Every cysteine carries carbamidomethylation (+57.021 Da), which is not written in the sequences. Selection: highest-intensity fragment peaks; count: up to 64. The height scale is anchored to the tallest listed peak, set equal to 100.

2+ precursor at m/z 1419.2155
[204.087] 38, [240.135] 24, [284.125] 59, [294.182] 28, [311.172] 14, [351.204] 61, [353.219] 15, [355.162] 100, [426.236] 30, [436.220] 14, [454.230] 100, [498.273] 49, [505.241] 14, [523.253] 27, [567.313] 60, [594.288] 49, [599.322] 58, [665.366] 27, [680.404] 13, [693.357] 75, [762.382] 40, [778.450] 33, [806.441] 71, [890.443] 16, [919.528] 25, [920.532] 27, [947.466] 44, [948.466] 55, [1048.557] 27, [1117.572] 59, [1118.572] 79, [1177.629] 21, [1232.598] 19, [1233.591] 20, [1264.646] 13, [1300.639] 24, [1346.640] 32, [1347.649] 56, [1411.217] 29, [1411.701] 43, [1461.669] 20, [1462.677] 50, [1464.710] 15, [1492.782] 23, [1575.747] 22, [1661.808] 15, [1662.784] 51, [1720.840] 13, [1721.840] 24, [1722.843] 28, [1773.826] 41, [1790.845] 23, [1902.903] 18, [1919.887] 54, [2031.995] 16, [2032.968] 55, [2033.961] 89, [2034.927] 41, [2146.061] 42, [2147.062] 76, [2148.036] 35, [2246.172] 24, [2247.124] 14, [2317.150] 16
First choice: [-17.0265]-QKPGEAVILEQSIDNDGLGQYTFGFK
Probability correct: 0.99
Modifications: cyclisation to pyroglutamate on the N-terminus | Molecular formula: C128H193N31O42 | Calculated monoisotopic mass: 2836.3919 Da | Mass error: +8.6 ppm | Protein: Endocuticle structural glycoprotein Abd-6 (Abd-6, A0A222NTA4) | Location: 19-44 | Residues whose order the peaks leave open: Q1-K2, P3-E5, E10-I13, G17-L18, F25-K26
Explained peaks:
294.182  y2
351.204  y3
498.273  y4
599.322  y5
762.382  y6
890.443  y7
947.466  y8
1117.572  y10
1232.598  y11
1346.640  y12
1461.669  y13
240.135  b2
523.253  b5
594.288  b6
693.357  b7
806.441  b8
919.528  b9
1720.840  b16
505.241  b5-H2O
665.366  a7
778.450  a8
284.125  internal PGE
355.162  internal PGEA
454.230  internal PGEAV
567.313  internal PGEAVI
920.532  b9 13C
1118.572  y10 13C
1233.591  y11 13C
1721.840  b16 13C
1722.843  b16 13C2

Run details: Enzymatic digestion was performed using trypsin. Measurements were performed with Q Exactive HF as the instrument.